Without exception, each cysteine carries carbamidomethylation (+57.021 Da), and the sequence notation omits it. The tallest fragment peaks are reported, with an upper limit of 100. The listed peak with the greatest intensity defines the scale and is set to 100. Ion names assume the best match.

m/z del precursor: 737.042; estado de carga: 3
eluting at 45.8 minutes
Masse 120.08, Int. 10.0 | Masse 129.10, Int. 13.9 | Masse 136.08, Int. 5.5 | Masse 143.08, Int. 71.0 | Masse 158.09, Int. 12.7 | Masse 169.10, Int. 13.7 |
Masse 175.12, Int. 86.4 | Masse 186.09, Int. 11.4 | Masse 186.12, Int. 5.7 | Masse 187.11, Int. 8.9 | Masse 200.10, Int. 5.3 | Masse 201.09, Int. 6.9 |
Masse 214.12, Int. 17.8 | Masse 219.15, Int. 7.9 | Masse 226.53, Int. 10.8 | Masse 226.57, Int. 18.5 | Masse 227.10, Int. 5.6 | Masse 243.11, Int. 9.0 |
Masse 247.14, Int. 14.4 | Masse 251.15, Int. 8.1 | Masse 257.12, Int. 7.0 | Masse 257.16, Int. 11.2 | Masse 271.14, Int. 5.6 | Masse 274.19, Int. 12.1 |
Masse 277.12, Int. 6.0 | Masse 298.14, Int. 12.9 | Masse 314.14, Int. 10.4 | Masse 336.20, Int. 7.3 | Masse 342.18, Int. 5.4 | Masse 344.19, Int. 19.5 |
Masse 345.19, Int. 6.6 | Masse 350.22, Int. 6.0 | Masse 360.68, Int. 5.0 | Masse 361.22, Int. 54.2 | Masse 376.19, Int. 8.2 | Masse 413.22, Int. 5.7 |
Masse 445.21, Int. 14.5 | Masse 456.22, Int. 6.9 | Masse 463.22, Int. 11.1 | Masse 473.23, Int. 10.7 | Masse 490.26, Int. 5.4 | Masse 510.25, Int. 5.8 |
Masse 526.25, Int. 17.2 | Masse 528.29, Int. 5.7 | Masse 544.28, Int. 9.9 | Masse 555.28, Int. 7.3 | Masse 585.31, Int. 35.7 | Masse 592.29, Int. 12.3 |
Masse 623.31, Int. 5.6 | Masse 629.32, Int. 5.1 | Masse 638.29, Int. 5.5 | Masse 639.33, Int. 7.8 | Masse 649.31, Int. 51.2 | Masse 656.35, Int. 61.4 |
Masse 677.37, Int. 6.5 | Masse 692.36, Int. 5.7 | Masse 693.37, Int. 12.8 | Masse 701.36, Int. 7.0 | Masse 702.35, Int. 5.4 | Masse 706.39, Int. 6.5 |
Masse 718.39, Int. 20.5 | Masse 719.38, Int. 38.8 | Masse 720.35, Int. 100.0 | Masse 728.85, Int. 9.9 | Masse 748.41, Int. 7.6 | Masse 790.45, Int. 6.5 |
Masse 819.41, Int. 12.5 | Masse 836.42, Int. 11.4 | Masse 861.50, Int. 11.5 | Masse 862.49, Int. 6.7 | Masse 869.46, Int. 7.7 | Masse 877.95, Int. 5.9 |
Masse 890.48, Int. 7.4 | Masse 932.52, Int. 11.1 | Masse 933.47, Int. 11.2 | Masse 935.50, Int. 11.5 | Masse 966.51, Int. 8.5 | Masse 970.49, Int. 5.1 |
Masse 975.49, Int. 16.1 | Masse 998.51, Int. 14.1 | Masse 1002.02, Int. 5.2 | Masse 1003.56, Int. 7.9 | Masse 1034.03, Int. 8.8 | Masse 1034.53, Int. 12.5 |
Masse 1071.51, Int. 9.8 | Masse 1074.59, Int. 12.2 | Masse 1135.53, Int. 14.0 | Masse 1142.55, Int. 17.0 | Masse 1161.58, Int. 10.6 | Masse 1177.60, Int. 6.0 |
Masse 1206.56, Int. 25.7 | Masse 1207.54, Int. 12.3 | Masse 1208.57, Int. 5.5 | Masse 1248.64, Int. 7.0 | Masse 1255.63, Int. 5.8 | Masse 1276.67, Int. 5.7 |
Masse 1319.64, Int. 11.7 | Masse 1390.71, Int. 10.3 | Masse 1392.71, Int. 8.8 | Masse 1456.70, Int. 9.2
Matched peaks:
m/z 175.12: y1+ +R
m/z 592.29: y6+
m/z 649.31: y7+ +G
m/z 720.35: y8+ +A
m/z 360.68: y8++
m/z 819.41: y9+ +V
m/z 933.47: y10+ +N
m/z 1135.53: y12+ +SD
m/z 1206.56: y13+ +A
m/z 1319.64: y14+ +I
m/z 1456.70: y15+ +H
m/z 728.85: y15++
m/z 998.51: y21++
m/z 1034.03: y22++ +A
m/z 143.08: b2+ +AA
m/z 214.12: b3+ +A
m/z 271.14: b4+ +G
m/z 456.22: b6+ +GQ
m/z 555.28: b7+ +V
m/z 890.48: b10+ +VVH
m/z 1003.56: b11+ +I
m/z 1074.59: b12+ +A
m/z 1276.67: b14+ +SD
m/z 1390.71: b15+ +N
m/z 158.09: y1-NH3+
m/z 528.29: y6-CH4SO+
m/z 585.31: y7-CH4SO+
m/z 656.35: y8-CH4SO+
m/z 869.46: y10-CH4SO+
m/z 1071.51: y12-CH4SO+
m/z 1142.55: y13-CH4SO+
m/z 1255.63: y14-CH4SO+
m/z 1002.02: y22-CH4SO++
m/z 186.12: a3+
m/z 862.49: a10+
m/z 186.09: int. AGG
m/z 200.10: int. AAG
m/z 243.11: int. GGQ
m/z 257.12: int. AAGG
m/z 314.14: int. AGGQ
m/z 336.20: int. VVH
m/z 342.18: int. GGQV
m/z 350.22: int. VHI
m/z 1034.53: y22++ M+1
Candidate: AAAGGQVVVHIASDNVAGGAM(ox)AAR
Chance of being right: 99%
PTMs: oxidation on M21
Chemical formula: C91H153N31O31S
Backbone bonds with an ion: 15 of 23
Protein: Monosaccharide ABC transporter substrate-binding protein, CUT2 family (Ferpe_0154, H9U9W4)
Position in protein: 109-132
Measured neutral mass: 2208.104 Da

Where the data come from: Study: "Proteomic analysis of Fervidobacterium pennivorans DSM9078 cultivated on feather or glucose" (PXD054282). The sample is from Fervidobacterium pennivorans DSM 9078. The study asks which enzymes the thermophilic anaerobe Fervidobacterium pennivorans DSM 9078 uses to degrade chicken feather keratin. Cells were grown with feather or glucose as the sole carbon source, and both the cellular proteome and the exoproteome were analysed by label-free shotgun proteomics. The sample: strain: DSM 9078; genome: CP003260. Digestion was done with trypsin. MS instrument: Orbitrap Exploris 480.